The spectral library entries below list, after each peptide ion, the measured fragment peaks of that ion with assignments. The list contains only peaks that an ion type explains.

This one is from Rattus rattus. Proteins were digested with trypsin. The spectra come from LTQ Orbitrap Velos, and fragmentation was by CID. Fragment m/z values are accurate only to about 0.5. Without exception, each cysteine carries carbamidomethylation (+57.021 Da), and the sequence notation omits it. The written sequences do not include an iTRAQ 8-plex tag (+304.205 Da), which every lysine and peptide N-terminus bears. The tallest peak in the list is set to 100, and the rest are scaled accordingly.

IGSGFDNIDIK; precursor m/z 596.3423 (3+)
(282.88,4.1) = y2++
(418.40,23.1) = b1
(419.30,3.2) = b1 13C
(451.40,95.3) = y1
(452.39,10.3) = y1 13C
(475.42,4.1) = b2
(498.41,10.0) = b7++
(554.95,100.0) = b8++
(564.44,29.5) = y2
(565.47,6.0) = y2 13C
(612.51,30.4) = b9++
(669.10,20.4) = b10++
(679.50,99.4) = y3
(680.51,18.9) = y3 13C
(766.55,5.9) = b5
(792.61,3.5) = y4
(881.56,4.6) = b6
(995.59,19.3) = b7
(996.57,7.4) = b7 13C
(1223.64,14.8) = b9
(1224.62,7.8) = b9 13C
Confidence: near certain, 99%